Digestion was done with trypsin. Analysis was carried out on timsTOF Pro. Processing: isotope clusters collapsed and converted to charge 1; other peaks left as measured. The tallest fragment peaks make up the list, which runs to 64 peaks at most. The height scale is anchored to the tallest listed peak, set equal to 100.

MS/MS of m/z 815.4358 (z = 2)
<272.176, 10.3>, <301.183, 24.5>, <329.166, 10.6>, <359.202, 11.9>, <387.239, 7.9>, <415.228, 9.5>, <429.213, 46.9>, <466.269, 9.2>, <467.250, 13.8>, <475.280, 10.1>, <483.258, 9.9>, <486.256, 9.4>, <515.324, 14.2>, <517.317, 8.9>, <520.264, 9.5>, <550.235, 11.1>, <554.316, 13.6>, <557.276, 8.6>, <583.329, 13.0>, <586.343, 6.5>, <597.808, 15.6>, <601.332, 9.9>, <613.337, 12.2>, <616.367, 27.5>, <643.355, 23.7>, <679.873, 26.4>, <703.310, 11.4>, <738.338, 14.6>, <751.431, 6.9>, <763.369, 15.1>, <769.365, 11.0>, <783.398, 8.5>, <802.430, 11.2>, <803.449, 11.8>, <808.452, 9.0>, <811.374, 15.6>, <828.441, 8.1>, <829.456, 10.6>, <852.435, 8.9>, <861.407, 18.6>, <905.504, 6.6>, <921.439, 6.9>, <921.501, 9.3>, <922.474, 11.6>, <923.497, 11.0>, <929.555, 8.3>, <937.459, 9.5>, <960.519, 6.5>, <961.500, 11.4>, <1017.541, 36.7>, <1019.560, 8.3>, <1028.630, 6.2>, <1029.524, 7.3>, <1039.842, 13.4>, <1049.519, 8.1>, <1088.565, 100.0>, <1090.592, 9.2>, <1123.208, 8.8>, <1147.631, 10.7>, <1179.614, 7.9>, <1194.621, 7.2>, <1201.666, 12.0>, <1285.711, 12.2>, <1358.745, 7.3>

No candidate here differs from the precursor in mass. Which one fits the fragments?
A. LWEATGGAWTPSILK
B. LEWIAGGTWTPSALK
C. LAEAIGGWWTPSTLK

B, that is, LEWIAGGTWTPSALK.

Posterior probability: 99%
Ion assignments: {"429.213": "b3", "515.324": "y5", "601.332": "y12²⁺", "613.337": "b5", "616.367": "y6", "802.430": "y7", "828.441": "b8", "960.519": "y9", "1017.541": "y10", "1088.565": "y11", "1201.666": "y12"}